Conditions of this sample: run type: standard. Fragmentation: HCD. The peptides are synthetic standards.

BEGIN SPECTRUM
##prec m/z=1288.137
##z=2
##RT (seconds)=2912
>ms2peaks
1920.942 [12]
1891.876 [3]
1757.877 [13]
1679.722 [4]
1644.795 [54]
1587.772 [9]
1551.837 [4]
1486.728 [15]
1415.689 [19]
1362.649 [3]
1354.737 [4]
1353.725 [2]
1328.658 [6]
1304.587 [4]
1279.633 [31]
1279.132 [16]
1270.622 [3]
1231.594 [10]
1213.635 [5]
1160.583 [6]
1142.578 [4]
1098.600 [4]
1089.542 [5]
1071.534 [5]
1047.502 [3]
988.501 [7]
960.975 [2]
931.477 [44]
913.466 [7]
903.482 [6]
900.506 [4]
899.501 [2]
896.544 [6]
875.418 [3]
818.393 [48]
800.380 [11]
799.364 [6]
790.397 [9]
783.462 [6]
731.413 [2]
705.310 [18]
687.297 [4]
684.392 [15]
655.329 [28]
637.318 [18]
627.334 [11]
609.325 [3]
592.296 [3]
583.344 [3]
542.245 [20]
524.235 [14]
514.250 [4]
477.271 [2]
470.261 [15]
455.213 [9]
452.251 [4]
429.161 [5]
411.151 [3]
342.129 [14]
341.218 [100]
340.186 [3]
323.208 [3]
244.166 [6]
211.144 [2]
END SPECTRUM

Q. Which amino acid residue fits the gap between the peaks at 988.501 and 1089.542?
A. The observed gap, 101.041, agrees with the residue mass of threonine (T), 101.048.

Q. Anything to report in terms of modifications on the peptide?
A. No modifications to list.

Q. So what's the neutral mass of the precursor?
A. First m/z − 1.00728, then × 2: 2574.259 Da.

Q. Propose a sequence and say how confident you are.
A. IPEDSIYIGTASDDSDIVTLEPPK (confidence 0.99)

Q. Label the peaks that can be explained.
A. 211.144 is b2; 244.166 is y2; 323.208 is y3-H2O; 340.186 is b3; 341.218 is y3; 342.129 is internal PED; 429.161 is internal PEDS; 452.251 is y4-H2O; 455.213 is b4; 470.261 is y4; 477.271 is internal SIYI; 514.250 is a5; 524.235 is b5-H2O; 542.245 is b5; 583.344 is y5; 627.334 is a6; 637.318 is b6-H2O; 655.329 is b6; 684.392 is y6; 705.310 is internal PEDSIY; 783.462 is y7; 790.397 is a7; 800.380 is b7-H2O; 818.393 is b7; 896.544 is y8; 903.482 is a8; 913.466 is b8-H2O; 931.477 is b8; 960.975 is y18++; 988.501 is b9; 1071.534 is b10-H2O; 1089.542 is b10; 1098.600 is y10; 1142.578 is b11-H2O; 1160.583 is b11; 1213.635 is y11; 1231.594 is y23++; 1279.132 is precursor-H2O++; 1279.633 is precursor-NH3++; 1328.658 is y12; 1362.649 is b13; 1415.689 is y13; 1486.728 is y14; 1587.772 is y15; 1644.795 is y16; 1679.722 is b16; 1757.877 is y17; 1891.876 is b18; 1920.942 is y18